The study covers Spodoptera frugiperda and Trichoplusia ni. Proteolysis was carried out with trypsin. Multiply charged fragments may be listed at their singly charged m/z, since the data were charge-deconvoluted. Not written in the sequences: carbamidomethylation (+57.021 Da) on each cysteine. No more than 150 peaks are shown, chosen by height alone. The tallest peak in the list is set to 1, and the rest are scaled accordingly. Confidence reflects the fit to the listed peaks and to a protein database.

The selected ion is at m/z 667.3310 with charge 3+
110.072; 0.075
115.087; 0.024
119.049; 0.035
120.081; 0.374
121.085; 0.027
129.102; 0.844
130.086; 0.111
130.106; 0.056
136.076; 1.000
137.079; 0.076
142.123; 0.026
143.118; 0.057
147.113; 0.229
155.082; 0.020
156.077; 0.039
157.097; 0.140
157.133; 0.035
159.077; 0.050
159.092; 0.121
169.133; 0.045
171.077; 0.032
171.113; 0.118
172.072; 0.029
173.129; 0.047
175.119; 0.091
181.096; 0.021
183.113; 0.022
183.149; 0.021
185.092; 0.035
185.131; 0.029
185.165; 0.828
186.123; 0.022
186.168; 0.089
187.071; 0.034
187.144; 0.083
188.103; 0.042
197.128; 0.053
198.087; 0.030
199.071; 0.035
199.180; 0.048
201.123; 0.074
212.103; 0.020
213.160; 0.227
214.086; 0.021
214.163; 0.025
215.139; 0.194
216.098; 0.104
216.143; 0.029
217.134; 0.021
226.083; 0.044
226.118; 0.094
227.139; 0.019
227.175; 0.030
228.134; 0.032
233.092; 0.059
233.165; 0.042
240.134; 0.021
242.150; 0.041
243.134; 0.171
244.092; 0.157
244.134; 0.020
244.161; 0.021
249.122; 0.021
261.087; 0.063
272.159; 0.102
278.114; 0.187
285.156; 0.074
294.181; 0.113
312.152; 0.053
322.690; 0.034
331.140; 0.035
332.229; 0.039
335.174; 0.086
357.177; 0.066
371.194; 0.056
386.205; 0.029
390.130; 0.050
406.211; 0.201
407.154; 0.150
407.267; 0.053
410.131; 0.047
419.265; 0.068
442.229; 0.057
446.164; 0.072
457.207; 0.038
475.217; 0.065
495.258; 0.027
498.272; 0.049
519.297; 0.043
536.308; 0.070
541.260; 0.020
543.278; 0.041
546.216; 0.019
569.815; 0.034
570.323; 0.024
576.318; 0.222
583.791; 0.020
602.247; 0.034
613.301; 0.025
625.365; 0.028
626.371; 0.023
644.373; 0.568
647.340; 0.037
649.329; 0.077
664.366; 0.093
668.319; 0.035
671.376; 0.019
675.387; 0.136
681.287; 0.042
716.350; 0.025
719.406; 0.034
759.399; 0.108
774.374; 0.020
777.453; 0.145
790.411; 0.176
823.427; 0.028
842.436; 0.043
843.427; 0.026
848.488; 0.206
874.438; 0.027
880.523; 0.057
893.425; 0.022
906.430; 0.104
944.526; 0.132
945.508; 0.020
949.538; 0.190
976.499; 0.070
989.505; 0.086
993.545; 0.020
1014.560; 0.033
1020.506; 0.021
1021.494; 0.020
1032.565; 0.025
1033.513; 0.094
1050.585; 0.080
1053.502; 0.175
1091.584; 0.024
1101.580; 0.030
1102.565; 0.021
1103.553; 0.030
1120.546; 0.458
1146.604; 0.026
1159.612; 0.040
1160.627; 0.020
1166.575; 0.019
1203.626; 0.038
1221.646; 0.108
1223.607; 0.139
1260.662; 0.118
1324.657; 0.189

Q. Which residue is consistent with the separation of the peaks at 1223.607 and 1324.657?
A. Delta = 101.050; match: threonine (T) (residue mass 101.048).

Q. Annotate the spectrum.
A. 147.11 y1+ | 332.23 y3+ | 419.27 y4+ | 644.37 y6+ | 322.69 y6++ | 759.40 y7+ | 906.43 y8+ | 1053.50 y9+ | 1223.61 y11+ | 1324.66 y12+ | 157.10 b2+ | 130.09 y1-NH3+ | 371.19 y7-H2O++ | 842.44 y8-CH4SO+ | 989.51 y9-CH4SO+ | 1159.61 y11-CH4SO+ | 1260.66 y12-CH4SO+ | 546.22 b5-NH3+ | 129.10 a2+ | 272.16 internal ITG | 357.18 internal NEI | 407.15 internal YNE | 120.08 immonium F | 136.08 immonium Y | 121.09 immonium F 13C | 130.11 a2+ 13C | 137.08 immonium Y 13C

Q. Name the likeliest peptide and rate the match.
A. GVYNEITGLFM[Oxidation]DPQSGKK, probability 0.99

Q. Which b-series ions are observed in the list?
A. b2.

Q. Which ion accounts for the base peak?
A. The signal at m/z 136.076 is annotated immonium Y: the immonium ion of tyrosine.

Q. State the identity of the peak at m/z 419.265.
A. m/z 419.265 = y4+; the last 4 residues (SGKK), charge 1+.

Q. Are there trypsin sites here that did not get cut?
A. Count: 1. Location: after K17.